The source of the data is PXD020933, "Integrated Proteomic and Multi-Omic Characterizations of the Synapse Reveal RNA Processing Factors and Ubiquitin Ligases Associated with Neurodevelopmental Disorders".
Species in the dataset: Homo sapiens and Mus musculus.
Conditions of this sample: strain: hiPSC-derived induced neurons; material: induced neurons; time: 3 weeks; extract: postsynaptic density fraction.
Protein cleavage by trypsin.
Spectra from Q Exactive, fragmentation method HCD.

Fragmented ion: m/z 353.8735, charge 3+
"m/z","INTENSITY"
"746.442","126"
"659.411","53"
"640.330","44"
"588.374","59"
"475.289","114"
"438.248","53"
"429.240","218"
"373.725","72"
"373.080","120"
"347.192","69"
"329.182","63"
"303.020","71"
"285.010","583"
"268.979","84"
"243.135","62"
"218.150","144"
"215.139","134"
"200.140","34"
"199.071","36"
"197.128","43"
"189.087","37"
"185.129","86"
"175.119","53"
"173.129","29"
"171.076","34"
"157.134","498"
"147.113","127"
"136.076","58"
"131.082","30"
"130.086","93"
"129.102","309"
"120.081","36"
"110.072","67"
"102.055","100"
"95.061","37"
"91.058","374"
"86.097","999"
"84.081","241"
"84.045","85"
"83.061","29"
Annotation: 84.045: Imm-E-H2O, 84.081: Imm-K-NH3, 86.097: Imm-L/I, 102.055: Imm-E, 129.102: y1-H2O, 130.086: y1-NH3, 147.113: y1, 157.134: a2, 185.129: b2, 200.140: y2-H2O, 215.139: internal LE-CO, 218.150: y2, 243.135: internal LE, 329.182: y3-H2O, 347.192: y3, 373.725: y7++, 429.240: y8-H2O++, 438.248: y8++, 475.289: y4, 588.374: y5, 659.411: y6, 746.442: y7
Suggested sequence: ALESALKEAK
Confidence: confident
PTMs: none
Precursor mass error: +1.4 ppm
Matched intensity: 68%